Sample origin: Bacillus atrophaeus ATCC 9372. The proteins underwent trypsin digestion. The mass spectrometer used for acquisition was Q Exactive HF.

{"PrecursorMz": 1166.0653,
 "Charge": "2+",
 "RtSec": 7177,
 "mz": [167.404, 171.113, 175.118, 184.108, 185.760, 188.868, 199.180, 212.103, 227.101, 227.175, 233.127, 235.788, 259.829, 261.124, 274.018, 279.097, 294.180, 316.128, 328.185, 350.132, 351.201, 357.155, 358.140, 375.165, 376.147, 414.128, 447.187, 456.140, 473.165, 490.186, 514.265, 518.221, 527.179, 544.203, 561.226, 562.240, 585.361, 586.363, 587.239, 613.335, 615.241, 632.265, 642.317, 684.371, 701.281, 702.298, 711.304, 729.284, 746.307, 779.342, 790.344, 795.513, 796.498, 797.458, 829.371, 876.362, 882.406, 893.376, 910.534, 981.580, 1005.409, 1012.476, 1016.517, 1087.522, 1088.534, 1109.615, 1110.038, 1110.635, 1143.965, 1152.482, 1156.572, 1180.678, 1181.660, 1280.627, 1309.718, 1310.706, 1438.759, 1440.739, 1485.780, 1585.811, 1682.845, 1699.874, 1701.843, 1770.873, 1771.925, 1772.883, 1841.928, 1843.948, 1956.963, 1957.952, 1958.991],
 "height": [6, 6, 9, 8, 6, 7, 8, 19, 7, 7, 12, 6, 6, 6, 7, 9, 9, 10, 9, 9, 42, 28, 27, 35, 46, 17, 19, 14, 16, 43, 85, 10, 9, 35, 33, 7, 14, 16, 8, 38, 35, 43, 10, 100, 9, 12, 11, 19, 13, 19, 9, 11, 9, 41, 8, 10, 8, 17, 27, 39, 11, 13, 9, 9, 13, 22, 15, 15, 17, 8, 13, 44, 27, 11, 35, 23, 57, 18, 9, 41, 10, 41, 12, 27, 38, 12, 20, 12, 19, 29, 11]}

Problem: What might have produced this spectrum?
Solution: NPYDAANFEEAQALIAVYGFK (prob. 0.99)

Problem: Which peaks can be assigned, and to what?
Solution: 171.113 [int. AV]; 184.108 [a2]; 199.180 [int. LI-CO]; 212.103 [b2]; 227.175 [int. LI]; 233.127 [int. PY-CO]; 261.124 [int. PY]; 279.097 [int. YD]; 294.180 [y2]; 350.132 [int. YDA]; 351.201 [y3]; 357.155 [b3-H2O]; 358.140 [b3-NH3]; 375.165 [b3]; 376.147 [int. PYD]; 447.187 [int. PYDA]; 473.165 [b4-NH3]; 490.186 [b4]; 514.265 [y4]; 518.221 [int. PYDAA]; 544.203 [b5-NH3]; 561.226 [b5]; 613.335 [y5]; 615.241 [b6-NH3]; 632.265 [b6]; 684.371 [y6]; 729.284 [b7-NH3]; 746.307 [b7]; 797.458 [y7]; 876.362 [b8-NH3]; 893.376 [b8]; 910.534 [y8]; 981.580 [y9]; 1005.409 [b9-NH3]; 1109.615 [y10]; 1180.678 [y11]; 1309.718 [y12]; 1438.759 [y13]; 1585.811 [y14]; 1682.845 [y15-NH3]; 1699.874 [y15]; 1770.873 [y16]; 1841.928 [y17]; 1956.963 [y18]; 1957.952 [y18 isotope]

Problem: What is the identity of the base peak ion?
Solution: At m/z 684.371 the ion is y6, which denotes the last 6 residues (AVYGFK), charge 1+.